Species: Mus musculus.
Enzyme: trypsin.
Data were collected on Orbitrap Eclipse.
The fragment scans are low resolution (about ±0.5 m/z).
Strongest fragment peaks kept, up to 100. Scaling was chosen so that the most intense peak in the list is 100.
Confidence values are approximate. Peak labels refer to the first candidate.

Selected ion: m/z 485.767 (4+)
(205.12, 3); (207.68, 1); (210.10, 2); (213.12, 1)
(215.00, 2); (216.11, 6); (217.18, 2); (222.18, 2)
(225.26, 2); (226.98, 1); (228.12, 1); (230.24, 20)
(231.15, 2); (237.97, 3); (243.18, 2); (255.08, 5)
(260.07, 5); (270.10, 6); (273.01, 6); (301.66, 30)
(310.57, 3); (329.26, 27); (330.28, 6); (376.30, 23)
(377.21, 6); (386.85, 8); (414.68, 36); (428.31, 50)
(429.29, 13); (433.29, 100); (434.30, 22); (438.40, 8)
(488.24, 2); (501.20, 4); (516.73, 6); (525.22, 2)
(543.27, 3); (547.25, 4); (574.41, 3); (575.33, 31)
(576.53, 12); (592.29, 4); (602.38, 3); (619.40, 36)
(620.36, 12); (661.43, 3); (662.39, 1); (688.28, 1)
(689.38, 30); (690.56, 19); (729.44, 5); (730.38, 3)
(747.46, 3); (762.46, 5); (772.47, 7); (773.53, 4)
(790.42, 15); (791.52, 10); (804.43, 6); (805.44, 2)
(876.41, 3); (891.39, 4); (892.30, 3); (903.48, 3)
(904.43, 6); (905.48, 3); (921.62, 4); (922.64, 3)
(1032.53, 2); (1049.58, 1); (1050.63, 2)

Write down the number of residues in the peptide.
Its length is 13 residues.

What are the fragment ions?
* 329.26 = b1
* 376.30 = y1
* 377.21 = y1 iso1
* 428.31 = b2
* 429.29 = b2 iso1
* 433.29 = y2
* 434.30 = y2 iso1
* 575.33 = b3
* 602.38 = y3-NH3
* 619.40 = y3
* 620.36 = y3 iso1
* 689.38 = b4
* 729.44 = y4-H2O
* 747.46 = y4
* 762.46 = a5
* 772.47 = b5-H2O
* 790.42 = b5
* 791.52 = b5 iso1
* 804.43 = y5
* 805.44 = y5 iso1
* 891.39 = y6
* 892.30 = y6 iso1
* 903.48 = b6-H2O
* 904.43 = b6-NH3
* 905.48 = b6-NH3 iso1
* 921.62 = b6
* 1049.58 = b7

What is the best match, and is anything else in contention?
(tmt)-VVFNTMQSGQWGK(tmt) [0.99]